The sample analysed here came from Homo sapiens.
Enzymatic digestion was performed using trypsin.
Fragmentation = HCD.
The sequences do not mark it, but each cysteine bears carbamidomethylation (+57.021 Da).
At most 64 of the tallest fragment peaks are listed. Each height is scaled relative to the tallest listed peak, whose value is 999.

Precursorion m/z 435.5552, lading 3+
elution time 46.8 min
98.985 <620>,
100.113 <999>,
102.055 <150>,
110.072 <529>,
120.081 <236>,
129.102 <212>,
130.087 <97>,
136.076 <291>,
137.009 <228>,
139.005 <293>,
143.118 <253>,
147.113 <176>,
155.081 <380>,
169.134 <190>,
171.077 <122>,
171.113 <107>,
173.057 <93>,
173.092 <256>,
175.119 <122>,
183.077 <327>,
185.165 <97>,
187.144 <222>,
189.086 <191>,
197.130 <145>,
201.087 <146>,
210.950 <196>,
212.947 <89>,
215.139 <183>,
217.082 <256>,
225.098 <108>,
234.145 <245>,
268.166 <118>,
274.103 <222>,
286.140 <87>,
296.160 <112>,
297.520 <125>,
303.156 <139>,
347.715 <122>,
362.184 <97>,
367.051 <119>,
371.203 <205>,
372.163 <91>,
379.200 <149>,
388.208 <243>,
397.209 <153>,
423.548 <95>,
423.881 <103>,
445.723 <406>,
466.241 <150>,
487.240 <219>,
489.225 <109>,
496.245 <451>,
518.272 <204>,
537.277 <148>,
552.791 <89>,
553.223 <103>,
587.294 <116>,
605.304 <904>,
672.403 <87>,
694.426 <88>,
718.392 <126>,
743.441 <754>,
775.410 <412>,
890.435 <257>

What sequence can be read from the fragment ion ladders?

The precursor is at m/z 435.5552, its charge is 3+, and its neutral mass is 1303.644 Da.

Start at 19.018 (water plus a proton) and follow the y series from the C-terminus:
y1 147.113: +128.095 = K
y2 234.145: +87.032 = S
y3 371.203: +137.058 = H
y4 518.272: +147.069 = F
y5 605.304: +87.032 = S
y6 718.392: +113.088 = L/I
y7 775.410: +57.018 = G
y8 890.435: +115.025 = tentatively D
Whole peptide (MH+) minus the last y ion: 414.22 = an open gap

Together the steps give [414.22 Da][115.025 Da]GLSFHSK, with each open stretch written as its mass. I and L are not distinguished.

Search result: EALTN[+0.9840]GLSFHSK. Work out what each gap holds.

414.22: EALT, 414.211 by calculation
115.025: N[+0.9840], 115.027 by calculation
Its calculated mass is 1303.641 Da, and the precursor gives 1303.644.

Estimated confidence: very high
Assigned peaks: 605.304 (y5), 110.072 (H immonium), 496.245 (y9++), 775.410 (y7), 445.723 (y8++), 183.077 (b2-H2O), 890.435 (y8), 173.092 (a2), 217.082 (internal TN[+0.9840]), 143.118 (internal GL-CO), 234.145 (y2), 388.208 (y7++), 120.081 (F immonium), 187.144 (internal LT-CO), 274.103 (internal TN[+0.9840]G), 487.240 (y9-H2O++), 129.102 (y1-H2O), 371.203 (y3), 518.272 (y4), 189.086 (internal TN[+0.9840]-CO), 215.139 (internal LT), 147.113 (y1), 397.209 (b4-H2O), 102.055 (a1), 379.200 (y7-H2O++), 201.087 (b2), 197.130 (internal LT-H2O), 303.156 (y5++), 718.392 (y6), 587.294 (y5-H2O), 296.160 (b3-H2O), 225.098 (internal HS), 171.113 (internal GL), 130.087 (y1-NH3), 173.057 (internal N[+0.9840]G), 372.163 (internal SFH), 552.791 (y10++), 286.140 (internal N[+0.9840]GL)